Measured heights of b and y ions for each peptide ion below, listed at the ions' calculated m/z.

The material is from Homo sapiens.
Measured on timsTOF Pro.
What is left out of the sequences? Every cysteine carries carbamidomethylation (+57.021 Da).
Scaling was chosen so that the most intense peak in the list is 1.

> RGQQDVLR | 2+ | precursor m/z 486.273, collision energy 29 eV
387.271(0.655) [y_3]
502.298(0.725) [y_4]
585.274(1.000) [b_5]
630.357(0.262) [y_5]
684.342(0.550) [b_6]
758.416(0.314) [y_6]
797.426(0.550) [b_7]
815.437(0.280) [y_7]

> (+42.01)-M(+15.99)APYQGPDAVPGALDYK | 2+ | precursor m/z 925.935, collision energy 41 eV
310.176(0.894) [y_2]
609.324(0.809) [y_5]
763.398(0.819) [y_7]
862.467(1.000) [y_8]
933.504(0.989) [y_9]
1202.605(0.979) [y_12]

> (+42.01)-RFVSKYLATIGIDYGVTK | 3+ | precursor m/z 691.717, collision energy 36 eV
533.793(0.782) [y_10(2+)]
569.311(0.089) [y_11(2+)]
682.341(0.951) [y_6]
771.432(1.000) [y_14(2+)]
823.446(0.871) [b_6]
864.483(0.792) [y_16(2+)]
913.496(0.802) [b_16(2+)]
936.530(0.743) [b_7]
1007.567(0.970) [b_8]
1108.615(0.881) [b_9]
1137.615(0.782) [y_11]

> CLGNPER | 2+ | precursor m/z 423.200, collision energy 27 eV
401.214(0.520) [y_3]
445.186(0.381) [b_4]
515.257(0.409) [y_4]
572.279(1.000) [y_5]
685.363(0.497) [y_6]

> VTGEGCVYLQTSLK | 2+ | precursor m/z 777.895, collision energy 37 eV
387.187(0.595) [b_4]
604.240(0.488) [b_6]
689.419(1.000) [y_6]
703.308(0.107) [b_7]
852.483(0.845) [y_7]
951.551(0.845) [y_8]
979.455(0.417) [b_9]
1111.582(0.750) [y_9]
1168.603(0.833) [y_10]
1297.646(0.798) [y_11]
1354.667(0.845) [y_12]

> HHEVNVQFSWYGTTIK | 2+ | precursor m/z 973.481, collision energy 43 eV
404.168(1.000) [b_3]
503.236(0.500) [b_4]
519.314(0.538) [y_5]
617.279(0.393) [b_5]
682.377(0.446) [y_6]
844.406(0.468) [b_7]
868.456(0.269) [y_7]
955.488(0.253) [y_8]
1078.506(0.188) [b_9]
1102.557(0.457) [y_9]
1264.586(0.452) [b_10]
1542.795(0.301) [y_13]

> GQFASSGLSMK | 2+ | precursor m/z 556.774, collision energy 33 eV
333.156(0.416) [b_3]
365.185(1.000) [y_3]
535.291(0.551) [y_5]
622.323(0.551) [y_6]
709.355(0.333) [y_7]
780.392(0.770) [y_8]
927.460(0.428) [y_9]

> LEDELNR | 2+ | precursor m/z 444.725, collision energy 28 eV
358.161(0.483) [b_3]
402.246(0.456) [y_3]
487.203(0.351) [b_4]
531.289(0.475) [y_4]
600.288(0.270) [b_5]
646.315(1.000) [y_5]
775.358(0.826) [y_6]